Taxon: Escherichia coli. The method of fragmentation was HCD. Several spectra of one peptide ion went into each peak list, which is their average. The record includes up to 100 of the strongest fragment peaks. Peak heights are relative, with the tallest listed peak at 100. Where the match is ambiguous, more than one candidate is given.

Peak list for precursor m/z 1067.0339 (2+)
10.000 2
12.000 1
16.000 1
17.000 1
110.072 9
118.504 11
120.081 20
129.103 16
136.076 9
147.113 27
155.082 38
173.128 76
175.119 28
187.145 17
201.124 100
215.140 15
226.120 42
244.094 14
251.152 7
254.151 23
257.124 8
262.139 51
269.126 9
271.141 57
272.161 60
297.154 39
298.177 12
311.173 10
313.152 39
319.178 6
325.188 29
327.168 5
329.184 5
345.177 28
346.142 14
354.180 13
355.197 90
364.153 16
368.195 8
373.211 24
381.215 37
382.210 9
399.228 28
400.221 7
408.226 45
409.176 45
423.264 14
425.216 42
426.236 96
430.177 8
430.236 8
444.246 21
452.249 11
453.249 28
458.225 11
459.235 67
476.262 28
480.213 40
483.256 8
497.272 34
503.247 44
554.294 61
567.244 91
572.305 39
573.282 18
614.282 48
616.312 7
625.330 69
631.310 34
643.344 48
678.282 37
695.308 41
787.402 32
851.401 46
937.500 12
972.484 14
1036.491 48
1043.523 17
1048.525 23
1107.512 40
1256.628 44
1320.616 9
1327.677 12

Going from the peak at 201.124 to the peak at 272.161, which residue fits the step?
They sit 71.037 apart, and that matches alanine (A) (residue mass 71.037).

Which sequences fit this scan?
#1 SLATAAGAVAGGVAGQGVQSAM(+15.99)N(+0.98)K: 99%

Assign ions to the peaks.
147.113: y1
262.139: y2
409.176: y3
480.213: y4
567.244: y5
695.308: y6
851.401: y8
1107.512: y11
1320.616: y14
201.124: b2
272.161: b3
373.211: b4
444.246: b5
572.305: b7
643.344: b8
129.103: y1-H2O
345.177: y3-CH4SO
503.247: y5-CH4SO
631.310: y6-CH4SO
678.282: y6-NH3
787.402: y8-CH4SO
972.484: y10-CH4SO
1043.523: y11-CH4SO
1256.628: y14-CH4SO
1327.677: y15-CH4SO
254.151: b3-H2O
355.197: b4-H2O
426.236: b5-H2O
497.272: b6-H2O
554.294: b7-H2O
625.330: b8-H2O
173.128: a2
257.124: internal AGQ
271.141: internal AAGA

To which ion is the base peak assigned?
m/z 201.124: b2, the first 2 residues (SL), charge 1+.

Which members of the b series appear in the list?
b2, b3, b4, b5, b7 and b8.

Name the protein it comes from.
Outer membrane lipoprotein SlyB (slyB, P0A905), residues 85 to 108.